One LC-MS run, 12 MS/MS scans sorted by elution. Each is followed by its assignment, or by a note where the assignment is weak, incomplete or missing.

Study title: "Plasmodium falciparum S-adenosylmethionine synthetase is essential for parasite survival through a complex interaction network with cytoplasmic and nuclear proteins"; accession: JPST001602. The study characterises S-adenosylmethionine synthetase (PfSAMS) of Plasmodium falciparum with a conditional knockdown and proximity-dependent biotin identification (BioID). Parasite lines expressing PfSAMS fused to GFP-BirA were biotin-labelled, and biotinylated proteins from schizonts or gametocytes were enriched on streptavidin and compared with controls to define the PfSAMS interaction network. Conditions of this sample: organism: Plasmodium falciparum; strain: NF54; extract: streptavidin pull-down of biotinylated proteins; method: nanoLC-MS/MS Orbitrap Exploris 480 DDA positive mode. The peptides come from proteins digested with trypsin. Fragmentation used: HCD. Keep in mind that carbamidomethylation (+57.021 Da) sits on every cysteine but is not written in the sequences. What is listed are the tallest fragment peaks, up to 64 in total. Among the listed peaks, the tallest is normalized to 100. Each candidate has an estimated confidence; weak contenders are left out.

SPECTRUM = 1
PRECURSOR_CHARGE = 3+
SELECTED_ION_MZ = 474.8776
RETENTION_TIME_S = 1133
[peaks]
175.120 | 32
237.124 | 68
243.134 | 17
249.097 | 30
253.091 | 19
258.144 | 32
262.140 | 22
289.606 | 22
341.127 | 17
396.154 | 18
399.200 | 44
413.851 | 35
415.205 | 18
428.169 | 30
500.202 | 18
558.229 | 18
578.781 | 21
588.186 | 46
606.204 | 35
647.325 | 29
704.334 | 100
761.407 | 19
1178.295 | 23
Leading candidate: CPTCSIGTFHDK
Match probability: 0.90
Mass error: +2.9 ppm
Matched intensity: 46%
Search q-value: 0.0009
Identified fragments:
internal SIG 258.14
y2 262.14
b3-H2O 341.13
y3 399.20
b5-H2O 588.19
b5 606.20
y5 647.33
y6 704.33

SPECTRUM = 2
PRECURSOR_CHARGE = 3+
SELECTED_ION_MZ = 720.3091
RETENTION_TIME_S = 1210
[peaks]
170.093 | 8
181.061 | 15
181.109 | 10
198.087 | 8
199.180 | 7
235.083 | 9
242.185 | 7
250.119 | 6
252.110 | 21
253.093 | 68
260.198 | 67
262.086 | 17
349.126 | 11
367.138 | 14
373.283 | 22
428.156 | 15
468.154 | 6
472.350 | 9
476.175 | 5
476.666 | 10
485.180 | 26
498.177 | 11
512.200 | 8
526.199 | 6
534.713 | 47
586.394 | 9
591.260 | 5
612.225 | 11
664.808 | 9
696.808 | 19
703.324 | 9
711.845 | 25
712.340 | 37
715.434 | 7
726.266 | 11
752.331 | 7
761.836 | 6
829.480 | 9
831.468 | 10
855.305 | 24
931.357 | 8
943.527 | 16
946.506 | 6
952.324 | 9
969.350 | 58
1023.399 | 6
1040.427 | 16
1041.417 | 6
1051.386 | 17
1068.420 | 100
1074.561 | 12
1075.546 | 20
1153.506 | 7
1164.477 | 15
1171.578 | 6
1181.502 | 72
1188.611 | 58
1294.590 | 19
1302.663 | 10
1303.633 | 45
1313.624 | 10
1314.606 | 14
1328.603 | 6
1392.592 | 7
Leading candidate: NM(ox)NYVEPTYEQHDDIM(ox)K
Match probability: 0.60
Identified fragments:
b2-CH4SO 198.09
b2 262.09
y11-CH4SO²⁺ 664.81
y11²⁺ 696.81
y12-H2O²⁺ 752.33
y11-CH4SO 1328.60
y11 1392.59
Looks chimeric with: HDNMNNENVIIK/2 at m/z 720.85, with b2 253.09, y2 260.20, b3 367.14, y3 373.28, y4 472.35, b4 498.18, y5 586.39, y6 715.43, b6 726.27, y7 829.48, b7 855.31, y8 943.53, b8 969.35, b9 1068.42, y9 1074.56, b10 1181.50, y10 1188.61, b11 1294.59, y11 1303.63

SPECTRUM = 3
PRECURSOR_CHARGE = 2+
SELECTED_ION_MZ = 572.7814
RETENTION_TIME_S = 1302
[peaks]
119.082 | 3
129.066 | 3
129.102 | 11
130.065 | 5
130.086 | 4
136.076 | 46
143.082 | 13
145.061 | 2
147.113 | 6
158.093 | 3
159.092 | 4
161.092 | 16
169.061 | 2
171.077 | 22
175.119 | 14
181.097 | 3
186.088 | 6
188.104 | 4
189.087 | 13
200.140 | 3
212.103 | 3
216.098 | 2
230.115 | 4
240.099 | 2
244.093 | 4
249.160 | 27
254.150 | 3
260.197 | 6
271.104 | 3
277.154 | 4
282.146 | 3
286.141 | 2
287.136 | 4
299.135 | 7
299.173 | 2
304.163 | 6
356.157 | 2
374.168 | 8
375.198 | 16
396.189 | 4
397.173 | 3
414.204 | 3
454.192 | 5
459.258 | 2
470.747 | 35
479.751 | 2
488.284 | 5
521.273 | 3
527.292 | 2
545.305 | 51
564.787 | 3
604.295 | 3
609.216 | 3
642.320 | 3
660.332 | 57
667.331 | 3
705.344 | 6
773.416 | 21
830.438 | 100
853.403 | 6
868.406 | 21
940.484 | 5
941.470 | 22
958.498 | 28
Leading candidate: YIYTNDDLK
Match probability: 0.99
Mass error: +3.0 ppm
Matched intensity: 19%
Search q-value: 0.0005
Identified fragments:
y1-H2O 129.10
y1-NH3 130.09
immonium Y 136.08
y1 147.11
a2 249.16
y2 260.20
b2 277.15
y5 604.30
y6 705.34
y7 868.41

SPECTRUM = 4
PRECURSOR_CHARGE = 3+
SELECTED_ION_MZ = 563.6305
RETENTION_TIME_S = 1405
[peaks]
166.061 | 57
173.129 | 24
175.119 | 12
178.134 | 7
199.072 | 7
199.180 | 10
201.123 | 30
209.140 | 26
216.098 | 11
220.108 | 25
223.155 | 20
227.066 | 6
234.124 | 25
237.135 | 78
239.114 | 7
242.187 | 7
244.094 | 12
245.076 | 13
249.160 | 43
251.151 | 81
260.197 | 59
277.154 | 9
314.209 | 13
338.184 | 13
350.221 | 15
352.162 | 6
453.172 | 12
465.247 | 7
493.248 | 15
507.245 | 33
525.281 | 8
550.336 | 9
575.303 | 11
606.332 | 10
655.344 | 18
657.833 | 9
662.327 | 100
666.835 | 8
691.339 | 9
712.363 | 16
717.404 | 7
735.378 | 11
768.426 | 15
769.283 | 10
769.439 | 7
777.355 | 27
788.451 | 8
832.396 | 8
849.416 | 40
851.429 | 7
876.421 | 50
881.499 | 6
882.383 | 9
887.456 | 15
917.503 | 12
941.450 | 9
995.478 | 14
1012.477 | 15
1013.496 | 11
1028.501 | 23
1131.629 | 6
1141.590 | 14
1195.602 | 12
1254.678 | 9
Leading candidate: TNDQVTIEAAEEIKK
Match probability: 0.90
Mass error: +4.0 ppm
Matched intensity: 4%
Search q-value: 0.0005
Identified fragments:
b2-NH3 199.07
b2 216.10
y6 717.40
y7 788.45
y8 917.50
y10 1131.63
Looks chimeric with: LHVDPENFR/2 at m/z 563.79, with y1 175.12, b2 251.15, b3 350.22, b4 465.25, y5 662.33, b6 691.34, y6 777.36, y7 876.42

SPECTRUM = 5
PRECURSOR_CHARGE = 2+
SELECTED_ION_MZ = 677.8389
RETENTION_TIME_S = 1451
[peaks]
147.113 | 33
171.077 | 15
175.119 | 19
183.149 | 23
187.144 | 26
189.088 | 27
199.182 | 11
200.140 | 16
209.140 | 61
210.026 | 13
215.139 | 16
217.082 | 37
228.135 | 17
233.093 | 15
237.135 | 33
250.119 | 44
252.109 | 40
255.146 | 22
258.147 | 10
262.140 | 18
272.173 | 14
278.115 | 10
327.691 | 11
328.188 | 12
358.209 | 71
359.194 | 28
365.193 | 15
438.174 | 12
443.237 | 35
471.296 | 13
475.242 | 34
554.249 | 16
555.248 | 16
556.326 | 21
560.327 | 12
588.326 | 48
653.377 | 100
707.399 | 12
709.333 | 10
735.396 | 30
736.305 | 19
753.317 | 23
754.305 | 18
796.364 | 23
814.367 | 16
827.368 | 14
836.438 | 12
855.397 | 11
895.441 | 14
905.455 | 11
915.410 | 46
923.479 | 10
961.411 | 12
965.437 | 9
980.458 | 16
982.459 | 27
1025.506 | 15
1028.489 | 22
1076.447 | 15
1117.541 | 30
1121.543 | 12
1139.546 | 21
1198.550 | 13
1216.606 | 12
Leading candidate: SEINNYYLPNK
Match probability: 0.90
Mass error: +5.0 ppm
Matched intensity: 14%
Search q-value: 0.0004
Identified fragments:
y1 147.11
a2 189.09
b2 217.08
y3 358.21
y4 471.30
y8 1025.51
Looks chimeric with: RGNFLFTSESVNEGHPDK/3 at m/z 678.66, with y2 262.14, y3 359.19, b4 475.24, b5 588.33, b6 735.40, y7 796.36, b7 836.44, b8 923.48, y9 982.46, b10 1139.55

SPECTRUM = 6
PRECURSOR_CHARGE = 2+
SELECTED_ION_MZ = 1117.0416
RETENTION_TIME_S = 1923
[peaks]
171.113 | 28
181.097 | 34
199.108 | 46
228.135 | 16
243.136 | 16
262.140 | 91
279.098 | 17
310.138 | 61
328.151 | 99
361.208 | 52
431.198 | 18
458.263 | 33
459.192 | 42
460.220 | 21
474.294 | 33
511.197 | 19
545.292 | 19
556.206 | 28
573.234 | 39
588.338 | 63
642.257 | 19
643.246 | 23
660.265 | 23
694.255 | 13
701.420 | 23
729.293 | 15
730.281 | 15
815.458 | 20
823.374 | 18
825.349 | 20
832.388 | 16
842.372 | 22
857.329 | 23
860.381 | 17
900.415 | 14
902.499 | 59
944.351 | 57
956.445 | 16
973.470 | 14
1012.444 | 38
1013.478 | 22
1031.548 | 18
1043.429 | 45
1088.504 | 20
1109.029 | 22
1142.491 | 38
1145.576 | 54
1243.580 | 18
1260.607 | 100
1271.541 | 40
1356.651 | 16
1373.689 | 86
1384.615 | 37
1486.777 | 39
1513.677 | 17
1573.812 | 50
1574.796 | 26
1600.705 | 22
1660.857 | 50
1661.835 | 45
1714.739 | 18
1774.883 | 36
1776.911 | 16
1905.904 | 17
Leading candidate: PTEMNSSLLDNESNLNLVDK
Match probability: 0.99
Mass error: +4.8 ppm
Matched intensity: 69%
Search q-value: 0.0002
Identified fragments:
a2 171.11
b2-H2O 181.10
b2 199.11
internal NL 228.14
y2 262.14
b3-H2O 310.14
b3 328.15
y3 361.21
a4 431.20
b4 459.19
y4 474.29
b5-NH3 556.21
b5 573.23
y5 588.34
b6-H2O 642.26
b6-NH3 643.25
b6 660.27
y6 701.42
b7-H2O 729.29
b7-NH3 730.28
y7 815.46
a8 832.39
b8-H2O 842.37
b8 860.38
y8 902.50
b9-NH3 956.45
b9 973.47
y9 1031.55
b10 1088.50
y10 1145.58
y11-NH3 1243.58
y11 1260.61
y12-NH3 1356.65
y12 1373.69
y13 1486.78
y14 1573.81
y15 1660.86
y16 1774.88
y17 1905.90

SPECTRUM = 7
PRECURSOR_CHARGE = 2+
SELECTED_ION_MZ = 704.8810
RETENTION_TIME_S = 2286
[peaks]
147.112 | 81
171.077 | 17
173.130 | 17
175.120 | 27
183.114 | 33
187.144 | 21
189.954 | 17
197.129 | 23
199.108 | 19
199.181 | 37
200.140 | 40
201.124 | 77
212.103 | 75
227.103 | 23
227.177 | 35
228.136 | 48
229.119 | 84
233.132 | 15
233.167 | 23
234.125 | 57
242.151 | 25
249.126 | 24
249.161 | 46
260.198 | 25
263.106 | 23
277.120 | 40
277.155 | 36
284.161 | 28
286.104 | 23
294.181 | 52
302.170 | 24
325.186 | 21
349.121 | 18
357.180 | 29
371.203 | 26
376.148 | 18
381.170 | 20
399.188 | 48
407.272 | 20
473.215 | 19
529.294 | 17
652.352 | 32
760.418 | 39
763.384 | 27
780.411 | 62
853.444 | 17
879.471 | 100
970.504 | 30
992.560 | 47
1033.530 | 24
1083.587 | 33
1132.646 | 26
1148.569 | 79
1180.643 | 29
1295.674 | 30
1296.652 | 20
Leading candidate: IDTSLVQNMIFK
Match probability: 0.99
Mass error: +3.0 ppm
Matched intensity: 40%
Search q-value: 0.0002
Identified fragments:
y1 147.11
a2 201.12
b2 229.12
y2-NH3 277.16
y2 294.18
a3 302.17
b4-H2O 399.19
y3 407.27
internal VQNM 473.22
y5 652.35
y6-NH3 763.38
y6 780.41
b8-H2O 853.44
y7 879.47
y8 992.56
y10 1180.64
y11 1295.67

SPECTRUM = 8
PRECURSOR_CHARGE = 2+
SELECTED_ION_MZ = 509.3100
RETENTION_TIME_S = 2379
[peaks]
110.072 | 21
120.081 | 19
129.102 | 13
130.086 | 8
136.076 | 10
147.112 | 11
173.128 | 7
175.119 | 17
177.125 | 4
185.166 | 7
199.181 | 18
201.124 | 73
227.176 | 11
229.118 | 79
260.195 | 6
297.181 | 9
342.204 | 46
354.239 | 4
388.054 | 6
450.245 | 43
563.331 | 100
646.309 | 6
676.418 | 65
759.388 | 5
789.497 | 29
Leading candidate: DLLIIGFAR
Match probability: 0.99
Mass error: +3.5 ppm
Matched intensity: 81%
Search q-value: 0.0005
Identified fragments:
immonium F 120.08
y1 175.12
internal LL-CO 199.18
a2 201.12
internal LL 227.18
b2 229.12
b3 342.20
y4 450.25
y5 563.33
y6 676.42
y7 789.50

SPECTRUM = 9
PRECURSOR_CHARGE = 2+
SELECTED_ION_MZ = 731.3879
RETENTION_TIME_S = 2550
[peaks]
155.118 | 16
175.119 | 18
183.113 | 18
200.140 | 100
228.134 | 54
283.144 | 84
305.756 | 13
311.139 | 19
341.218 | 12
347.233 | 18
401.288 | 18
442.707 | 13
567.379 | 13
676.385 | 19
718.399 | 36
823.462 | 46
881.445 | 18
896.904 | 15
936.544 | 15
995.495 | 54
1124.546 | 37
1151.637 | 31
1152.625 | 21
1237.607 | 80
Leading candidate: YFTNIFDTLSLK
Match probability: 0.90
Mass error: +4.2 ppm
Matched intensity: 30%
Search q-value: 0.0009
Identified fragments:
a2 283.14
b2 311.14
y3 347.23
y6 676.39
y7 823.46
y8 936.54
y10 1151.64

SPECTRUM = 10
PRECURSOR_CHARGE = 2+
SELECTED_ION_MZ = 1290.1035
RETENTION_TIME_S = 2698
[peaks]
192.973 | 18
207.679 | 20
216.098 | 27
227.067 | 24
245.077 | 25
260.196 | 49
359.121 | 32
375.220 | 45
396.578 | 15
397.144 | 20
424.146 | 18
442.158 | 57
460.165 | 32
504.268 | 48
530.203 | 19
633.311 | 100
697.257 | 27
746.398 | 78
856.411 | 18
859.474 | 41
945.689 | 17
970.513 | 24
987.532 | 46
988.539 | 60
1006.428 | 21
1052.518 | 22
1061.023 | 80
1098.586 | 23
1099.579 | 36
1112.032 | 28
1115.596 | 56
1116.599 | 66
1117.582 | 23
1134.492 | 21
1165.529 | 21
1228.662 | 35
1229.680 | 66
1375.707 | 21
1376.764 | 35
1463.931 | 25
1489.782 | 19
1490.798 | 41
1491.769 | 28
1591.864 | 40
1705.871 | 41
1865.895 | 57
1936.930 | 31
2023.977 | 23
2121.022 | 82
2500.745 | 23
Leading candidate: EDNTPSACNTNFIQQIIEEDLK
Match probability: 0.99
Mass error: +2.6 ppm
Matched intensity: 46%
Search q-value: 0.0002
Identified fragments:
internal NT 216.10
b2-H2O 227.07
b2 245.08
y2 260.20
b3 359.12
y3 375.22
b4-H2O 442.16
b4 460.17
y4 504.27
internal PSACN 530.20
y5 633.31
y6 746.40
y7 859.47
y8-NH3 970.51
y8 987.53
y9-NH3 1098.59
y9 1115.60
y9+i 1116.60
y10 1228.66
y12 1489.78

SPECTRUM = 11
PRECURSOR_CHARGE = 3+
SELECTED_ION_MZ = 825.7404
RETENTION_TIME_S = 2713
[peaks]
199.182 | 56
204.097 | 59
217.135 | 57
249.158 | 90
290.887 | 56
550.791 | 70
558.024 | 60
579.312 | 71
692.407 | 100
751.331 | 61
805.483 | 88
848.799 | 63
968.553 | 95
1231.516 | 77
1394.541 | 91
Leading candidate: VGDIEFHACSDYIYLLMTLSK
Match probability: 0.90
Mass error: +5.3 ppm
Matched intensity: 48%
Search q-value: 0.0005
Identified fragments:
y5 579.31
y6 692.41
y7 805.48
y8 968.55
b11 1231.52
b12 1394.54

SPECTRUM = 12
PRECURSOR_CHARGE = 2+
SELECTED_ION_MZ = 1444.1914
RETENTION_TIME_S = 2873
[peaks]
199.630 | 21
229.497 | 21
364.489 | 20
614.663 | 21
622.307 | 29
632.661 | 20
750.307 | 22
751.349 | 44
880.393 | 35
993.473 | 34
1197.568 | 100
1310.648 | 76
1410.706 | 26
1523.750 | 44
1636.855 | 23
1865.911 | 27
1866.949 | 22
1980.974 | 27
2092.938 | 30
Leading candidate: FNEEQFLNDNLNVLGFLEETTSGEK
Match probability: 0.90
Mass error: +4.3 ppm
Matched intensity: 64%
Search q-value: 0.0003
Identified fragments:
y6 622.31
y7 751.35
y8 880.39
y9 993.47
y11 1197.57
y12 1310.65
y14 1523.75
y15 1636.86
y17 1865.91